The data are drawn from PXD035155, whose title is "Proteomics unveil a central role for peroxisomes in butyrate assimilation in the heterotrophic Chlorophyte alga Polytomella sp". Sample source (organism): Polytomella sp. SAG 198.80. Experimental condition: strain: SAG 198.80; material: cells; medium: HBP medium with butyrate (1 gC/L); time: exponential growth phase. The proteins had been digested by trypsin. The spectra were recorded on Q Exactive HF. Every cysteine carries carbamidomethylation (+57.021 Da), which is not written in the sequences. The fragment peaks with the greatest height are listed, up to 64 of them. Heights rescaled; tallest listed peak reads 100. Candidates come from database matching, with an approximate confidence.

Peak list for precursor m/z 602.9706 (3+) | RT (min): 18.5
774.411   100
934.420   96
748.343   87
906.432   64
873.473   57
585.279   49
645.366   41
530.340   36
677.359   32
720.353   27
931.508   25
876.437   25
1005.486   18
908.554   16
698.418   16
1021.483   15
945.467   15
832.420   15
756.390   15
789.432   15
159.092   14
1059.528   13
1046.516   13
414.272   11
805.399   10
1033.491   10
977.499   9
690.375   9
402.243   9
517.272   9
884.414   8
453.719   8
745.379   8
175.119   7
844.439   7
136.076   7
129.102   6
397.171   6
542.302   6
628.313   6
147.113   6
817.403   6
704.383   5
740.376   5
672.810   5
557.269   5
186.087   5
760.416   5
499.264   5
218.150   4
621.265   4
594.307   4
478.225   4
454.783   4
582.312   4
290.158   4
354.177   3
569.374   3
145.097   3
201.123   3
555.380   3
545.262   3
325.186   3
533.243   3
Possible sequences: {"MRPAEYWVEDGAVRK": "confident, 99%"}
Mods: none
Chemical formula: C80H123N23O23S
Monoisotopic mass: 1805.8883 Da
Precursor error: +0.9 ppm
Cleavages seen: 7 of 14
Assignments:
774.411   100 [y7]
934.420   96 [b7]
748.343   87 [b6]
906.432   64 [a7]
873.473   57 [y8]
585.279   49 [b5]
645.366   41 [y6]
530.340   36 [y5]
677.359   32 [unknown]
720.353   27 [a6]
931.508   25 [unknown]
876.437   25 [unknown]
1005.486   18 [unknown]
908.554   16 [unknown]
698.418   16 [unknown]
1021.483   15 [unknown]
945.467   15 [unknown]
832.420   15 [unknown]
756.390   15 [unknown]
789.432   15 [unknown]
159.092   14 [imm(W)]
1059.528   13 [unknown]
1046.516   13 [unknown]
414.272   11 [unknown]
805.399   10 [unknown]
1033.491   10 [b8]
977.499   9 [unknown]
690.375   9 [unknown]
402.243   9 [unknown]
517.272   9 [unknown]
884.414   8 [unknown]
453.719   8 [unknown]
745.379   8 [unknown]
175.119   7 [unknown]
844.439   7 [unknown]
136.076   7 [imm(Y)]
129.102   6 [y1-H2O]
397.171   6 [unknown]
542.302   6 [unknown]
628.313   6 [unknown]
147.113   6 [y1]
817.403   6 [unknown]
704.383   5 [unknown]
740.376   5 [unknown]
672.810   5 [unknown]
557.269   5 [unknown]
186.087   5 [unknown]
760.416   5 [unknown]
499.264   5 [unknown]
218.150   4 [unknown]
621.265   4 [unknown]
594.307   4 [unknown]
478.225   4 [unknown]
454.783   4 [unknown]
582.312   4 [unknown]
290.158   4 [unknown]
354.177   3 [unknown]
569.374   3 [unknown]
145.097   3 [unknown]
201.123   3 [unknown]
555.380   3 [unknown]
545.262   3 [unknown]
325.186   3 [unknown]
533.243   3 [unknown]